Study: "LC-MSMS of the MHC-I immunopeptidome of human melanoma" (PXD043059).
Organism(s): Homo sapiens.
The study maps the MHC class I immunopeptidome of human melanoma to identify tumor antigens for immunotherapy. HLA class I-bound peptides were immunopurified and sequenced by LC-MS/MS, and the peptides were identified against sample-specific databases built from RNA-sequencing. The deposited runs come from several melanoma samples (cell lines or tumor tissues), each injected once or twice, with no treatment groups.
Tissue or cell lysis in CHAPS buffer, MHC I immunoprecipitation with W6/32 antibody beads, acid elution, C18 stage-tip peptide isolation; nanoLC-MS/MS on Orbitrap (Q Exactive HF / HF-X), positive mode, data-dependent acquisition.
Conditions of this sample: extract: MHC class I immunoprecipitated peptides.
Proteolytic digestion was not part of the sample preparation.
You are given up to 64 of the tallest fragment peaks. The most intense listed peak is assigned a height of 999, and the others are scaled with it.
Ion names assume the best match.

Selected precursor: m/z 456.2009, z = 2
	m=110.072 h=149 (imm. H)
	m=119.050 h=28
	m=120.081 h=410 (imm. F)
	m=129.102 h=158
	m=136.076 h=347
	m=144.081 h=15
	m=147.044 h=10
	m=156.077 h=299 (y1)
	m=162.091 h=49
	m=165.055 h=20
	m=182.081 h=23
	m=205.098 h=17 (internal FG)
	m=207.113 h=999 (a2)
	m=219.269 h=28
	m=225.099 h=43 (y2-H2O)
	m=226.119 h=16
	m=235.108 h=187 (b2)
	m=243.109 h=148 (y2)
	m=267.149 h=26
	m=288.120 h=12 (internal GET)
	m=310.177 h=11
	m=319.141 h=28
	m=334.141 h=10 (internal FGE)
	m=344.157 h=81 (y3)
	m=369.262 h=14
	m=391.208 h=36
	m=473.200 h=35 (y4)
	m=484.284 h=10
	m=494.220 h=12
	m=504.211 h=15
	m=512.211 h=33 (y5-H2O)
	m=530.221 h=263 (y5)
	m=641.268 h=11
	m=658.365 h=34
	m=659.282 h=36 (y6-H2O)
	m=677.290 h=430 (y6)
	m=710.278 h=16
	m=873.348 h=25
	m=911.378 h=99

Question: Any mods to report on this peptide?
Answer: No reportable modification.

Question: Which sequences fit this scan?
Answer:
#1 SFFGETSH (confidence 99%)

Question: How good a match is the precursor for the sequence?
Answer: The mass error is +5.6 ppm, as the calculated m/z is 456.1983.

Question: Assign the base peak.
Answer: m/z 207.113 is assigned as a2, that is, the first 2 residues (SF), charge 1+, minus CO.

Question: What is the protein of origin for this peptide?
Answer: Matrin-3 (MATR3, P43243), residues 234 to 241.

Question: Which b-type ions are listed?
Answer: b2.